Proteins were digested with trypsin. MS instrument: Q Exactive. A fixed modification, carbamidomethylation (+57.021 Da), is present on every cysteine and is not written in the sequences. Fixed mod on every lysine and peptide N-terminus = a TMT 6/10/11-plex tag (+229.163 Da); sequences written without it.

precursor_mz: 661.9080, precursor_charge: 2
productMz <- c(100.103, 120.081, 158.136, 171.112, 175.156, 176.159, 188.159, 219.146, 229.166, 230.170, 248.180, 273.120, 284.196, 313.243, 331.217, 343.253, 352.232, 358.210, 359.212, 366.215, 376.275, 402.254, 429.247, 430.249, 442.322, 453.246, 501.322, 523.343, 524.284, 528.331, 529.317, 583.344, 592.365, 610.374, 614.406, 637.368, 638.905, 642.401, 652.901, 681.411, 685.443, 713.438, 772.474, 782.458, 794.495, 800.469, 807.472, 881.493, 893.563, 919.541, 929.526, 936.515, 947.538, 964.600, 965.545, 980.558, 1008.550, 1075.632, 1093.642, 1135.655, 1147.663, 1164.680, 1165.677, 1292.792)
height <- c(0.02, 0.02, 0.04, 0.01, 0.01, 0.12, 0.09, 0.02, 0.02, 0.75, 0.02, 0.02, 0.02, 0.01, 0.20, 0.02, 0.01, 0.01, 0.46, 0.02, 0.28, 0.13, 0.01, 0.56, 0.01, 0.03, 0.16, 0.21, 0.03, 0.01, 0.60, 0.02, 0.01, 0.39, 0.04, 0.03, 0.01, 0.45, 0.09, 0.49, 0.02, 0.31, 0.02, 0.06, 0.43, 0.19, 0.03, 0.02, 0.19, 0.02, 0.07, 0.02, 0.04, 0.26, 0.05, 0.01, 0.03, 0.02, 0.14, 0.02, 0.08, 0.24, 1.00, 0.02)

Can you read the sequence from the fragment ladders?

At charge 2+, a precursor m/z of 661.9080 gives a neutral mass of 1321.801 Da.

Take water plus a proton (19.018) as the start and read the y series from the C-terminus:
y1 376.275: +357.257 = K(+229.16)
y2 523.343: +147.068 = F
y3 610.374: +87.031 = S
y4 681.411: +71.037 = A
y5 794.495: +113.084 = L/I
y6 893.563: +99.068 = V
y7 964.600: +71.037 = A
Taking the last y ion from MH+ leaves 358.21 = E with the terminal +229.16

For the b series, read from the N-terminus and start from a proton (1.007):
b1 359.212: +358.205 = E with the terminal +229.16
b2 430.249: +71.037 = A
b3 529.317: +99.068 = V
b4 642.401: +113.084 = L/I
b5 713.438: +71.037 = A
b6 800.469: +87.031 = S
b7 947.538: +147.069 = F
How far from the last b ion to MH+ minus water? 357.26 = K(+229.16)

The match is the peptide EAVLASFK. Its calculated mass is 1321.801 Da. The mass differences alone cannot distinguish L from I.

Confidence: near certain, 99%
Peak identities: immonium F = 120.081 | internal AV = 171.112 | tag ion = 230.170 | internal AVL = 284.196 | a1 = 331.217 | b1 = 359.212 | y1 = 376.275 | a2 = 402.254 | b2 = 430.249 | a3 = 501.322 | y2 = 523.343 | b3 = 529.317 | y3-H2O = 592.365 | y3 = 610.374 | a4 = 614.406 | b4 = 642.401 | prec-H2O 2+ = 652.901 | y4 = 681.411 | a5 = 685.443 | b5 = 713.438 | a6 = 772.474 | b6-H2O = 782.458 | y5 = 794.495 | b6 = 800.469 | y6 = 893.563 | a7 = 919.541 | b7-H2O = 929.526 | b7 = 947.538 | y7 = 964.600